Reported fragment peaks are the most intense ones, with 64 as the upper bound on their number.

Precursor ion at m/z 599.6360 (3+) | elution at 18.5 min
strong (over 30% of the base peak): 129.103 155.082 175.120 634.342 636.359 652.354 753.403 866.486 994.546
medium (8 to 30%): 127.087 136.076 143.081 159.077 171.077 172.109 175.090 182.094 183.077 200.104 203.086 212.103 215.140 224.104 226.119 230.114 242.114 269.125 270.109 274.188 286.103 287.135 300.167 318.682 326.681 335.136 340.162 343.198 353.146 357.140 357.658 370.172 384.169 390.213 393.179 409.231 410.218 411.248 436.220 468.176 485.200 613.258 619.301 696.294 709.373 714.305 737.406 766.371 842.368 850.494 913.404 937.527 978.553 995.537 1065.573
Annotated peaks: y1 at 175.120 | y2 at 274.188 | y5 at 652.354 | y5²⁺ at 326.681 | y6 at 753.403 | y7 at 866.486 | y8 at 937.527 | y9 at 994.546 | b2 at 200.104 | b3 at 287.135 | y3-H2O at 409.231 | y3-NH3 at 410.218 | b2-H2O at 182.094 | b2-NH3 at 183.077 | b3-H2O at 269.125 | b3-NH3 at 270.109 | b4-H2O at 370.172 | b5-H2O at 485.200 | b7-H2O at 613.258 | b8-H2O at 714.305 | b10-H2O at 842.368 | b11-H2O at 913.404 | a2 at 172.109 | internal AS at 159.077 | internal AGT-H2O at 212.103 | internal LT at 215.140 | internal PQ at 226.119 | internal AGT at 230.114 | internal GALT at 343.198
Matches:
1. QASTDAGTAGALTPQH(ox)VR, probability 40%
2. QASTDAGTAGALTP(ox)QHVR, probability 35%

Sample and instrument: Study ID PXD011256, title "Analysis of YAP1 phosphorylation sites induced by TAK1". This sample is of Homo sapiens origin. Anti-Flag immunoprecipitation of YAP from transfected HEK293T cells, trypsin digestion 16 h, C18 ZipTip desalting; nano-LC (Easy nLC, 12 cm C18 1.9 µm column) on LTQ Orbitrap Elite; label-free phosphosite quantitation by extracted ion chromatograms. The sample: strain: HEK293T; material: cells; genotype: Flag-YAP with HA-TAK1 kinase-dead overexpression; extract: anti-Flag immunoprecipitate (YAP). The digesting enzyme was trypsin. Recorded with HCD fragmentation (instrument: LTQ Orbitrap Elite).